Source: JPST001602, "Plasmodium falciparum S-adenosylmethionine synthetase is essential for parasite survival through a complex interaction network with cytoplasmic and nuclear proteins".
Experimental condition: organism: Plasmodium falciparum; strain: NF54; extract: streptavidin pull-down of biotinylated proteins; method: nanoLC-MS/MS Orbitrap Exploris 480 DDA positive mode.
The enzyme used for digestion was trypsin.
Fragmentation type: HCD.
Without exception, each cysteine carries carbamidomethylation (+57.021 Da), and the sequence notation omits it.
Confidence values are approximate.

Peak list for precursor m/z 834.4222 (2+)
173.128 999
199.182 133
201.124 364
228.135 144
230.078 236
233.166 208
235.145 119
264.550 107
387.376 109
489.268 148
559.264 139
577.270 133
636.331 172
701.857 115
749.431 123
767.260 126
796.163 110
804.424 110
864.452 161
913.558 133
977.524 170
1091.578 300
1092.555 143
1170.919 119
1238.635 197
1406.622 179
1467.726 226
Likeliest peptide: SINDFNLDIFNIDK
Conf.: 99%
Backbone bonds with an ion: 8 of 13
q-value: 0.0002
Peptide ends: one end was not made by the enzyme
Residues whose order the peaks leave open: S1-I2, N3-D4, N11-K14
Marked peaks: 489.268 (y4) | 636.331 (y5) | 749.431 (y6) | 864.452 (y7) | 977.524 (y8) | 1091.578 (y9) | 1238.635 (y10) | 1467.726 (y12) | 201.124 (b2) | 577.270 (b5) | 173.128 (a2) | 228.135 (internal IN) | 230.078 (internal ND)